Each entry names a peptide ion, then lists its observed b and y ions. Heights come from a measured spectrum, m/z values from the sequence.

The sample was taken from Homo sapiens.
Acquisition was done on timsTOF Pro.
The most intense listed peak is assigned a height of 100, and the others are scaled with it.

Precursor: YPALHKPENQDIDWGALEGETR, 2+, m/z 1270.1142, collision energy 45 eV
445.245	98	b4
462.231	100	y4
582.303	96	b5
710.398	94	b6
1018.495	42	y9
1133.522	90	y10
1246.606	19	y11
1521.733	38	b13

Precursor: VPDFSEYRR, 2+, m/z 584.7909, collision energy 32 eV
494.283	35	y3
623.326	41	y4
675.298	100	b6
710.358	68	y5
972.453	99	y7
994.463	28	b8
1069.506	34	y8

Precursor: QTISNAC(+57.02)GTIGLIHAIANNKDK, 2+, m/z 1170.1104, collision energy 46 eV
230.114	100	b2
504.278	49	y4
615.310	37	b6
618.321	46	y5
689.358	12	y6
1010.538	47	y9
1293.727	9	y12

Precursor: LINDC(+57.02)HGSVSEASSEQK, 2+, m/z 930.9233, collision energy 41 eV
275.171	27	y2
341.218	75	b3
456.245	51	b4
491.246	64	y4
578.278	88	y5
616.276	15	b5
649.315	27	y6
753.335	100	b6
810.356	12	b7
865.390	34	y8
996.457	12	b9
1051.490	28	y10
1083.489	74	b10
1108.512	28	y11
1212.531	12	b11
1245.571	26	y12
1370.600	42	b13
1405.601	27	y13